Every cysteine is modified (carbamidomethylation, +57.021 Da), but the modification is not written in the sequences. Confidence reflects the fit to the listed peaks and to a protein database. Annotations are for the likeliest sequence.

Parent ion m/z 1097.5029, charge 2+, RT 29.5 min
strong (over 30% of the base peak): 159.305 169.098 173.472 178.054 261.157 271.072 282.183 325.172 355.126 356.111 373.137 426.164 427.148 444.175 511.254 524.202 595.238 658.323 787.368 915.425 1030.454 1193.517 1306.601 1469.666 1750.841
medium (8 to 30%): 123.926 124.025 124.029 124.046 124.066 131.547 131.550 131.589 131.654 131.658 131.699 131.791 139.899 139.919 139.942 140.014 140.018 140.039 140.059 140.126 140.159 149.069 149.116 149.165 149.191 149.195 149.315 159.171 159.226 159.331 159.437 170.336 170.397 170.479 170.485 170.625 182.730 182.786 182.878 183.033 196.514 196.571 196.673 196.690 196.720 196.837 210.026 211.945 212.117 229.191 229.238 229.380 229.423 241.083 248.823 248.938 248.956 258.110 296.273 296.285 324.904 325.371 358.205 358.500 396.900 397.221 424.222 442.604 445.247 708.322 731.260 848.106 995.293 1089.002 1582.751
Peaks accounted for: 261.16 (y3) | 424.22 (y4) | 511.25 (y5) | 658.32 (y6) | 787.37 (y7) | 915.43 (y8) | 1030.45 (y9) | 1193.52 (y10) | 1306.60 (y11) | 1469.67 (y12) | 1582.75 (y13) | 1750.84 (y15) | 258.11 (b2) | 373.14 (b3) | 444.18 (b4) | 241.08 (b2-NH3) | 355.13 (b3-H2O) | 356.11 (b3-NH3) | 426.16 (b4-H2O) | 427.15 (b4-NH3) | 524.20 (b5-NH3) | 595.24 (b6-NH3) | 708.32 (b7-NH3) | 1089.00 (precursor-NH3++) | 282.18 (internal PAI) | 445.25 (internal PAIY)
Possible peptides:
1) QEDAPAIYIYDQEFSYGGK [high]
Precursor mass error: +0.5 ppm | Share of listed intensity explained: 41% | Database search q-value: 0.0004 | Neutral mass: 2192.991 Da

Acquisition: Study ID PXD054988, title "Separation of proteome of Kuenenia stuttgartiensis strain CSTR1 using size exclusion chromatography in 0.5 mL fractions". organism=Candidatus Kuenenia stuttgartensis. Experimental condition: run type: fraction series; strain: CSTR1; material: cell extract; extract: size exclusion fraction F18 (0.5 mL); fraction: F18. The peptides result from digestion with trypsin. The spectra come from Orbitrap Fusion, and fragmentation was by HCD.